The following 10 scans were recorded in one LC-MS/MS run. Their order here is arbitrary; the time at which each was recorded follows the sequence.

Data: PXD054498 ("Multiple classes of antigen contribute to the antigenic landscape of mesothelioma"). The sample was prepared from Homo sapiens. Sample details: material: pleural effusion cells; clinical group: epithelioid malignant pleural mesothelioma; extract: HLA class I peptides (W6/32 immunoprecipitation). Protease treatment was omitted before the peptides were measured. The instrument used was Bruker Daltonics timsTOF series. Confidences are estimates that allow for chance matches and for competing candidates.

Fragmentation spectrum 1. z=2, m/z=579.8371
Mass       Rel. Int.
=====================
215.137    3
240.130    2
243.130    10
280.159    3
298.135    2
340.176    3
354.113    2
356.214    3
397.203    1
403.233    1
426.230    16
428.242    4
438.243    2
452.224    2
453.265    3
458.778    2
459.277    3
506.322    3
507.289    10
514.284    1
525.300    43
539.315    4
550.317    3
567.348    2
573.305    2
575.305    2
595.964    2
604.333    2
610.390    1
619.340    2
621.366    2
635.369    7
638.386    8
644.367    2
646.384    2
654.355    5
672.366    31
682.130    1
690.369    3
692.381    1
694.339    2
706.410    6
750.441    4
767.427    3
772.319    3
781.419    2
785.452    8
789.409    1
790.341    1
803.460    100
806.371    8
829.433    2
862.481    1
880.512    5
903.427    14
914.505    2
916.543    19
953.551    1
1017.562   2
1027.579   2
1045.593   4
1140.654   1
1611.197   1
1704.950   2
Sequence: IEIPAEKVFL
Estimated probability: 0.99
Runners-up: none in contention
Ion assignments:
- 506.322: y4
- 635.369: y5
- 706.410: y6
- 803.460: y7
- 916.543: y8
- 458.778: y8++
- 1045.593: y9
- 243.130: b2
- 356.214: b3
- 453.265: b4
- 781.419: b7
- 880.512: b8
- 1027.579: b9
- 514.284: b9++
- 785.452: y7-H2O
- 862.481: b8-H2O
- 215.137: a2
- 298.135: int(PAE)
- 426.230: int(PAEK)
- 428.242: int(AEKV)
- 525.300: int(PAEKV)
- 672.366: int(PAEKVF)
RT: 47.6 min

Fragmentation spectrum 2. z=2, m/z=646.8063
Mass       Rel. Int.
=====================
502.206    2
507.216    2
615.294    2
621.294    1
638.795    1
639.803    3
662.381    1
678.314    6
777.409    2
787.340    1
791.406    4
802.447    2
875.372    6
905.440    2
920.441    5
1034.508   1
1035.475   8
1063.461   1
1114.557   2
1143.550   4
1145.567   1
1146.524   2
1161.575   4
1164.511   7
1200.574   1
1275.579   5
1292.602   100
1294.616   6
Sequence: KEDELGDRSIM
Estimated probability: 0.99
Runners-up: none in contention
Ion assignments:
- 621.294: y5
- 678.314: y6
- 791.406: y7
- 920.441: y8
- 1035.475: y9
- 1164.511: y10
- 502.206: b4
- 615.294: b5
- 787.340: b7
- 1143.550: b10
- 507.216: b9-NH3++
- 1292.602: p
RT: 16.7 min

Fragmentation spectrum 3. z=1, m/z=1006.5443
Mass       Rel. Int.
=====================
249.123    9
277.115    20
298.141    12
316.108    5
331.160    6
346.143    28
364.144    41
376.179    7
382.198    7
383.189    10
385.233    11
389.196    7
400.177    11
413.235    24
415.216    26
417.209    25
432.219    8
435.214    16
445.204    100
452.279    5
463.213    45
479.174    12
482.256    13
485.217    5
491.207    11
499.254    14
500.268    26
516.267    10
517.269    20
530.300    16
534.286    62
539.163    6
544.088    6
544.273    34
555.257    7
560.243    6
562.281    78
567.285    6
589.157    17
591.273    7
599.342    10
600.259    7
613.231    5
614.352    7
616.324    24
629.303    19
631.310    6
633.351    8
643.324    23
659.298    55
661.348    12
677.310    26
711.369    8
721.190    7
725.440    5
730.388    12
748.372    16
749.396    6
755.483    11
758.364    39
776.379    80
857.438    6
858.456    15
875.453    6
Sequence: FESVVVDVL
Estimated probability: 0.99
Runners-up: none in contention
Ion assignments:
- 277.115: b2
- 364.144: b3
- 463.213: b4
- 562.281: b5
- 661.348: b6
- 776.379: b7
- 445.204: b4-H2O
- 544.273: b5-H2O
- 758.364: b7-H2O
- 857.438: b8-H2O
- 249.123: a2
- 435.214: a4
- 534.286: a5
- 633.351: a6
- 748.372: a7
- 413.235: int(VVVD)
- 415.216: int(ESVV)
RT: 52.8 min

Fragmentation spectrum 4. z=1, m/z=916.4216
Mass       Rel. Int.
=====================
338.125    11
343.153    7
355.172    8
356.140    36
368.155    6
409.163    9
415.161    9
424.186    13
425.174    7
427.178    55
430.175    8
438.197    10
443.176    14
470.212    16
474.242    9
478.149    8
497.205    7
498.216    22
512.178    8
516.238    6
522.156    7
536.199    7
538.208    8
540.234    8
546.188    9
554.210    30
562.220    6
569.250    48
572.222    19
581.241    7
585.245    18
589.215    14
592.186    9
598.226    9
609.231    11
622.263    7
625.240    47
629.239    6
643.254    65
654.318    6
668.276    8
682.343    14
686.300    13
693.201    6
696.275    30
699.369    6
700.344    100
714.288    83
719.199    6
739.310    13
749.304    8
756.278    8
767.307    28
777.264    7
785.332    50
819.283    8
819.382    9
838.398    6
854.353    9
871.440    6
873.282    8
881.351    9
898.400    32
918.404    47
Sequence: SEPEEAAAL
Estimated probability: 0.99
Runners-up: none in contention
Ion assignments:
- 474.242: y5
- 700.344: y7
- 443.176: b4
- 572.222: b5
- 643.254: b6
- 714.288: b7
- 785.332: b8
- 682.343: y7-H2O
- 425.174: b4-H2O
- 554.210: b5-H2O
- 625.240: b6-H2O
- 696.275: b7-H2O
- 767.307: b8-H2O
- 686.300: a7
- 898.400: p-H2O
- 356.140: int(EPE)
- 427.178: int(PEEA)
- 498.216: int(PEEAA)
- 569.250: int(PEEAAA)
RT: 18.1 min

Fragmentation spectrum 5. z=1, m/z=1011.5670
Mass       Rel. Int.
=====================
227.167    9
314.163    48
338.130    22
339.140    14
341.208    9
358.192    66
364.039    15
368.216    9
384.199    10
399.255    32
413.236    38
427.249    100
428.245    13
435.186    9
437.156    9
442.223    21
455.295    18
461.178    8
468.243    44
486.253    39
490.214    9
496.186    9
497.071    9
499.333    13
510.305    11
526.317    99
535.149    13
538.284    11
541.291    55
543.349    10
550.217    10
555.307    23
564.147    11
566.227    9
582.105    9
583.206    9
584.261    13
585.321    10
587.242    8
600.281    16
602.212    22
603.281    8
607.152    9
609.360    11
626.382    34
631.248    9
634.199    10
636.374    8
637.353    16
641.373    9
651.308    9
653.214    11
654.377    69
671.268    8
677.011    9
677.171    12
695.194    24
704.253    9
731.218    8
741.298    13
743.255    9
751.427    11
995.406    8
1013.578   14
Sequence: AELIVQPEL
Estimated probability: 0.99
Runners-up: none in contention
Ion assignments:
- 358.192: y3
- 486.253: y4
- 585.321: y5
- 314.163: b3
- 427.249: b4
- 526.317: b5
- 654.377: b6
- 751.427: b7
- 468.243: y4-H2O
- 636.374: b6-H2O
- 637.353: b6-NH3
- 399.255: a4
- 626.382: a6
- 428.245: b4 isotope
RT: 44.0 min

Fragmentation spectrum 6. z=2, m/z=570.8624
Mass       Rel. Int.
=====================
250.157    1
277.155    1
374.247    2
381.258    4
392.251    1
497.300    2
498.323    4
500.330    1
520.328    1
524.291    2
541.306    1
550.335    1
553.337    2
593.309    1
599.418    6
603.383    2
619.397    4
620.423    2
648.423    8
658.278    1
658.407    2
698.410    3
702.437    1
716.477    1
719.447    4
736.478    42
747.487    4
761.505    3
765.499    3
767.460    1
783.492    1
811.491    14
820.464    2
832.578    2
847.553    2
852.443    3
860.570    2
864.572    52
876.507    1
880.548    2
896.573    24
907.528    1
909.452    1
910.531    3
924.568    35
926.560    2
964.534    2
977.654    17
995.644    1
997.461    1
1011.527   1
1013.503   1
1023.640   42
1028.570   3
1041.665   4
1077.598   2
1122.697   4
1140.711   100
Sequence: YLKHRLIVV
Estimated probability: 0.99
Runners-up: none in contention
Ion assignments:
- 599.418: y5
- 736.478: y6
- 864.572: y7
- 977.654: y8
- 277.155: b2
- 698.410: b5
- 811.491: b6
- 924.568: b7
- 1023.640: b8
- 719.447: y6-NH3
- 847.553: y7-NH3
- 524.291: b4-H2O
- 907.528: b7-NH3
- 783.492: a6
- 896.573: a7
- 995.644: a8
- 1140.711: p
- 520.328: int(HRLI)
RT: 27.4 min

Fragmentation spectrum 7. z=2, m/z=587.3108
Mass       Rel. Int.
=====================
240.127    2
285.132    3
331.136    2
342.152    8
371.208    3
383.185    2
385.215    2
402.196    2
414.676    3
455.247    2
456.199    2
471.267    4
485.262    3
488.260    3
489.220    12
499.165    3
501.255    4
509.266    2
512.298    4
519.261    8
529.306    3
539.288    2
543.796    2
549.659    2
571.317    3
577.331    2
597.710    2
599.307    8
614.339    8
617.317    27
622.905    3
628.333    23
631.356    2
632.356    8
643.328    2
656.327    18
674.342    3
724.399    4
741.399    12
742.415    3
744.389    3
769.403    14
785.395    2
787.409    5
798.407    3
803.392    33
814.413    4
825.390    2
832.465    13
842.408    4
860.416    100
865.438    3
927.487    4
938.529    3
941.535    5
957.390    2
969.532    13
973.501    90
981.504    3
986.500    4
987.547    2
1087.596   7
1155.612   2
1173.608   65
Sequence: SLIGWKFHW
Estimated probability: 0.99
Runners-up: none in contention
Ion assignments:
- 342.152: y2
- 489.220: y3
- 617.317: y4
- 803.392: y5
- 402.196: y5++
- 860.416: y6
- 973.501: y7
- 543.796: y8++
- 832.465: b7
- 969.532: b8
- 485.262: b8++
- 599.307: y4-H2O
- 539.288: b5-H2O
- 941.535: a8
- 1173.608: p
- 285.132: int(FH)
- 519.261: int(GWKF)
RT: 49.3 min

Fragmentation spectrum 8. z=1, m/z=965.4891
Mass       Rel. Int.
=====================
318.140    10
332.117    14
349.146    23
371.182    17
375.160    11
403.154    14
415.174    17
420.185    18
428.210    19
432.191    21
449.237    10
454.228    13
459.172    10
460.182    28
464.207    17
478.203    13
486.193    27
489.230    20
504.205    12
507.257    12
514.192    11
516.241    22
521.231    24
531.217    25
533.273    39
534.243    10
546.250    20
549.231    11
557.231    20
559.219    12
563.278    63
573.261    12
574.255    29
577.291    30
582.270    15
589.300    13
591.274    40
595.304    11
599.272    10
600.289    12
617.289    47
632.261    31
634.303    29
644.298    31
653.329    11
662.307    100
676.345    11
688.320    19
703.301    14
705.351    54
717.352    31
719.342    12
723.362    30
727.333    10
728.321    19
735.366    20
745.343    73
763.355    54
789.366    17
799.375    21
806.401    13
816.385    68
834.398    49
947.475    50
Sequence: LEQGYATAL
Estimated probability: 0.99
Runners-up: none in contention
Ion assignments:
- 595.304: y6
- 723.362: y7
- 428.210: b4
- 591.274: b5
- 662.307: b6
- 763.355: b7
- 834.398: b8
- 577.291: y6-H2O
- 705.351: y7-H2O
- 573.261: b5-H2O
- 644.298: b6-H2O
- 745.343: b7-H2O
- 816.385: b8-H2O
- 563.278: a5
- 735.366: a7
- 806.401: a8
- 947.475: p-H2O
- 349.146: int(QGY)
- 420.185: int(QGYA)
RT: 25.0 min

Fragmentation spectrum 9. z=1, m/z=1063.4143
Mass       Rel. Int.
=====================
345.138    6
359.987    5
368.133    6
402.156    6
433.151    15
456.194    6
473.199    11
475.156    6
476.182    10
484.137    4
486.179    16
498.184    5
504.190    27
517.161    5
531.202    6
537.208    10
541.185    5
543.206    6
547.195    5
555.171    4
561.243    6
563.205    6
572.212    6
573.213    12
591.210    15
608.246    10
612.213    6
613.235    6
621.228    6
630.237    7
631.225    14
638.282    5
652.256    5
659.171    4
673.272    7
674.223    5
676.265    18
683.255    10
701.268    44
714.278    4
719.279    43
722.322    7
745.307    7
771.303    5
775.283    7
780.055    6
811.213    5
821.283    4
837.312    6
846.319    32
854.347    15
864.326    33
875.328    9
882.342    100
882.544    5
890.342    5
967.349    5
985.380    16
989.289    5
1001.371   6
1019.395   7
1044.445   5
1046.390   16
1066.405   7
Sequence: STEDASQYY
Estimated probability: 0.99
Runners-up: none in contention
Ion assignments:
- 345.138: y2
- 473.199: y3
- 875.328: y7
- 433.151: b4
- 504.190: b5
- 591.210: b6
- 719.279: b7
- 882.342: b8
- 543.206: y4-NH3
- 486.179: b5-H2O
- 573.213: b6-H2O
- 701.268: b7-H2O
- 864.326: b8-H2O
- 854.347: a8
- 1046.390: p-NH3
- 402.156: int(DASQ)
RT: 13.9 min

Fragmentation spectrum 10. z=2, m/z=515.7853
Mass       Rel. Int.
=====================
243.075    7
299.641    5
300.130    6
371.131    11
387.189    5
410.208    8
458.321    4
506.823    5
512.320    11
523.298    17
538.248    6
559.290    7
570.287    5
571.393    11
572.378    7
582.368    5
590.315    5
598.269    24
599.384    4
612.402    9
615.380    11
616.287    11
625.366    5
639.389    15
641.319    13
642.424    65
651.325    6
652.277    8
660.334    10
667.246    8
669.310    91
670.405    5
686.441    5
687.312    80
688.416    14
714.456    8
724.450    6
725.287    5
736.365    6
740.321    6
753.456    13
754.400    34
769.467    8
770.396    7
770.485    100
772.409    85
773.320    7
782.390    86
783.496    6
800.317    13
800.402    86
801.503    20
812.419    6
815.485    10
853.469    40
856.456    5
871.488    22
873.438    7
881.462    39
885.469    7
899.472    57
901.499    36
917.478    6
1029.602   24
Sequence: EMQARALVL
Estimated probability: 0.99
Runners-up: none in contention
Ion assignments:
- 571.393: y5
- 642.424: y6
- 770.485: y7
- 901.499: y8
- 616.287: b5
- 687.312: b6
- 800.402: b7
- 899.472: b8
- 753.456: y7-NH3
- 243.075: b2-H2O
- 371.131: b3-H2O
- 598.269: b5-H2O
- 299.641: b5-H2O++
- 300.130: b5-NH3++
- 669.310: b6-H2O
- 782.390: b7-H2O
- 881.462: b8-H2O
- 772.409: a7
- 871.488: a8
RT: 30.8 min